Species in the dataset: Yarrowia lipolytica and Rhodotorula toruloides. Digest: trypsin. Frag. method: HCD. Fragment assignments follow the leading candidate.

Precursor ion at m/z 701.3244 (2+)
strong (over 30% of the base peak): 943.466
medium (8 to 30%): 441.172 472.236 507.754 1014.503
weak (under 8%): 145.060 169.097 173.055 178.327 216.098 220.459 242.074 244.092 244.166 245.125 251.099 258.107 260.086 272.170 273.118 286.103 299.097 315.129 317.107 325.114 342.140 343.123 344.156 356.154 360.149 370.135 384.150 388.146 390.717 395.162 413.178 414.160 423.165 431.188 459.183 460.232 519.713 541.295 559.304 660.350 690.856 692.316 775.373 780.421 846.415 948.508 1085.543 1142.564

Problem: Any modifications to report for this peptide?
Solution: No modifications to list.

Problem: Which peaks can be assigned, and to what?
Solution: 272.170 y(2)+, 460.232 y(4)+, 559.304 y(5)+, 660.350 y(6)+, 775.373 y(7)+, 846.415 y(8)+, 943.466 y(9)+, 472.236 y(9)++, 1014.503 y(10)+, 507.754 y(10)++, 1085.543 y(11)+, 1142.564 y(12)+, 173.055 b(2)+, 260.086 b(3)+, 317.107 b(4)+, 388.146 b(5)+, 459.183 b(6)+, 242.074 b(3)-H2O+, 299.097 b(4)-H2O+, 370.135 b(5)-H2O+, 441.172 b(6)-H2O+, 145.060 a(2)+, 360.149 a(5)+, 431.188 a(6)+, 692.316 p-H2O++, 169.097 int(AP), 216.098 int(SGA), 273.118 int(GSGA)

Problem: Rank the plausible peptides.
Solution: DGSGAAPADTVGMPR (prob. 0.99)

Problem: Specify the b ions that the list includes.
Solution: b2, b3, b4, b5 and b6.

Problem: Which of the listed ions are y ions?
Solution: y2, y4, y5, y6, y7, y8, y9, y10, y11 and y12.